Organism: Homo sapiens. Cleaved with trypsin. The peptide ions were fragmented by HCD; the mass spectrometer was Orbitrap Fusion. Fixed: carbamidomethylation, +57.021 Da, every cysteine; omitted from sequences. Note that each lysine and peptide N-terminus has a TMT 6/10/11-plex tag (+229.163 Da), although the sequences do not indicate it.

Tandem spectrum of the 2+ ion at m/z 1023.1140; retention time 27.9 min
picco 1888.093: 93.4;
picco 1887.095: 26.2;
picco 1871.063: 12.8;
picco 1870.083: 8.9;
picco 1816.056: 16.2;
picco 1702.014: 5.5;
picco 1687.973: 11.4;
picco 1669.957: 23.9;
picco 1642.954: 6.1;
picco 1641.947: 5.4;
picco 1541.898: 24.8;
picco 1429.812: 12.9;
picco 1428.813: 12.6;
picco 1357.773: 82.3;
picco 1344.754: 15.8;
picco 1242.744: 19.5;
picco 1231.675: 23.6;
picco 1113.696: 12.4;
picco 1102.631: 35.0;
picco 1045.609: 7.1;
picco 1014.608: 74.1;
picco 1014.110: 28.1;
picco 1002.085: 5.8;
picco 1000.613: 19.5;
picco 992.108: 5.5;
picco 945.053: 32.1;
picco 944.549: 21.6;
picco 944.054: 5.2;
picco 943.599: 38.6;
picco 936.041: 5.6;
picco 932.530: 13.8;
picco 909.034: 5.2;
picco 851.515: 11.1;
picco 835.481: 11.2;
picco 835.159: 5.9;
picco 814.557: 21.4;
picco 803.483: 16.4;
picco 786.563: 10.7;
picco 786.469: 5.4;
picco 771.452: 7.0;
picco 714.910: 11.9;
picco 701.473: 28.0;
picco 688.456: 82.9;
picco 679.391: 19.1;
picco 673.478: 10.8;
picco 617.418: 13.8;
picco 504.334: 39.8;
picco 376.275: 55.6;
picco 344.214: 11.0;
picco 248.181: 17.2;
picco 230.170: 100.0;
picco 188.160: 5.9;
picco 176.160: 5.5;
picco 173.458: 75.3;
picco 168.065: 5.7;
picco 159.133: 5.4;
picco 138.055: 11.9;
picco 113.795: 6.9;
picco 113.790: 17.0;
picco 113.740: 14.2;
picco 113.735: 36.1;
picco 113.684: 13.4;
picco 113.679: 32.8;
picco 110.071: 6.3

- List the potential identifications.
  {"NKLEGLEDALQK": "99%"}

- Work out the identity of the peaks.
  [(376.275, "y1"), (504.334, "y2"), (617.418, "y3"), (688.456, "y4"), (803.483, "y5"), (932.530, "y6"), (1045.609, "y7"), (1102.631, "y8"), (1231.675, "y9"), (1344.754, "y10"), (1702.014, "y11"), (851.515, "y11 2+"), (344.214, "b1"), (701.473, "b2"), (814.557, "b3"), (943.599, "b4"), (1000.613, "b5"), (1113.696, "b6"), (1242.744, "b7"), (1357.773, "b8"), (679.391, "b8 2+"), (1428.813, "b9"), (714.910, "b9 2+"), (1541.898, "b10"), (771.452, "b10 2+"), (1669.957, "b11"), (835.481, "b11 2+"), (673.478, "a2"), (786.563, "a3"), (1014.110, "parent-H2O 2+"), (1014.608, "parent-NH3 2+"), (230.170, "intact tag"), (1429.812, "b9 iso1")]

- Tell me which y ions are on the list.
  y1, y2, y3, y4, y5, y6, y7, y8, y9, y10 and y11.

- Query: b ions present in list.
  b1, b2, b3, b4, b5, b6, b7, b8, b9, b10 and b11.

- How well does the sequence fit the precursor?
  Error -0.1 ppm vs. calculated m/z 1023.1141.

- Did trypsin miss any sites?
  1 missed: after K2.